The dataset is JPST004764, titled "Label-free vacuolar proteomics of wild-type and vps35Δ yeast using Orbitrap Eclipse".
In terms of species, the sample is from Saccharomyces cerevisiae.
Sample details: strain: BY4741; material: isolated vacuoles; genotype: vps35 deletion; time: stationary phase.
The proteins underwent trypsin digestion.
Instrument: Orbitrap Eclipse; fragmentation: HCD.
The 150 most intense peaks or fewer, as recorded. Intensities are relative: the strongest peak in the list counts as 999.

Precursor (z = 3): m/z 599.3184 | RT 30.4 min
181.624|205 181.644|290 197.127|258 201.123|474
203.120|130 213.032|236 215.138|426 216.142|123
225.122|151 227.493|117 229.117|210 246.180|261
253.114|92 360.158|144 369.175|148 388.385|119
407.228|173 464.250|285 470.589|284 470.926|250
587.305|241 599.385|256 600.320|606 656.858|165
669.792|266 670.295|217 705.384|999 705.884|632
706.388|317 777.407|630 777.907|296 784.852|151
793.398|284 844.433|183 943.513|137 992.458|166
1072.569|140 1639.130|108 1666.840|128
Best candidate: EIGSPLQQVEKPDEVK, 90%
Formula: C78H130N20O28
Calculated monoisotopic mass: 1794.9363 Da
Precursor mass error: -1.7 ppm
Matched intensity: 52%
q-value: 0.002
Protein: Membrane-anchored lipid-binding protein LAM5 (LAM5, P43560)
Species: Saccharomyces cerevisiae
Precursor neutral mass: 1794.933 Da
Order not fixed by the main ion series: E1-I2, G3-S4, L6-Q8, E10-K11, P12-E14, V15-K16
Peak identities:
246.180  y2
587.305  y5
844.433  y7
943.513  y8
656.858  y11 2+
705.384  y12 2+
777.407  y14 2+
225.122  b2-H2O
369.175  b4-H2O
215.138  a2
201.123  int VE-CO
229.117  int VE
216.142  a2 iso1
705.884  y12 2+ iso1
706.388  y12 2+ iso2
777.907  y14 2+ iso1